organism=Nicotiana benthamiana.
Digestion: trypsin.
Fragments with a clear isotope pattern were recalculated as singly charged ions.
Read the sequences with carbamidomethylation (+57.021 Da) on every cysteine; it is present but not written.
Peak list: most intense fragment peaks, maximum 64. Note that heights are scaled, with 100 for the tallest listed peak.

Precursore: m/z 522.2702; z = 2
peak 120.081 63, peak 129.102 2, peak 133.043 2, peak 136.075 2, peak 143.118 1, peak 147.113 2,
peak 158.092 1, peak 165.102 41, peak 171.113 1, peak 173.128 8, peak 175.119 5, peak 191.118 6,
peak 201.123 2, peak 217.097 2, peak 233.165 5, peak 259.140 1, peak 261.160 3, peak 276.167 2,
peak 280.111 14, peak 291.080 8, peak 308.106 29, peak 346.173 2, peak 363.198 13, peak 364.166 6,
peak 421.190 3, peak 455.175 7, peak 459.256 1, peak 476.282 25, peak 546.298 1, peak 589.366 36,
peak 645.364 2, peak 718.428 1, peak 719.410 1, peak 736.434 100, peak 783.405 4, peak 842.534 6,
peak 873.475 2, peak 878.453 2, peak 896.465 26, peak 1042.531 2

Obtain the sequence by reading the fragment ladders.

For precursor m/z 522.2702 and charge 2+: neutral mass 1042.526 Da.

y ladder, read from the C-terminal end, beginning with water plus a proton (19.018):
y1 175.119: +156.101 = R
y2 276.167: +101.048 = T
y3 363.198: +87.031 = S
y4 476.282: +113.084 = L/I
y5 589.366: +113.084 = L/I
y6 736.434: +147.068 = F
y7 896.465: +160.031 = C(+57.02)
Delta (MH+ - last y): 147.07 = F

b series | from N-terminus | start H+ (1.007):
b2 308.106: +307.099 = a gap that fits C(+57.02) + F (order open)
b3 455.175: +147.069 = F

Matched to FCFLLSTR, 1042.527 Da calc. The ladders do not distinguish L from I.

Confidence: 99%
Assignments: 736.434 (y6), 120.081 (imm(F)), 589.366 (y5), 308.106 (b2), 896.465 (y7), 476.282 (y4), 280.111 (a2), 363.198 (y3), 173.128 (int LS-28), 455.175 (b3), 233.165 (int FL-28), 175.119 (y1), 421.190 (int CFL), 261.160 (int FL), 133.043 (imm(C(cam))), 201.123 (int LS), 276.167 (y2), 346.173 (y3-17), 878.453 (y7-18), 719.410 (y6-17), 718.428 (y6-18), 459.256 (y4-17), 259.140 (y2-17), 158.092 (y1-17)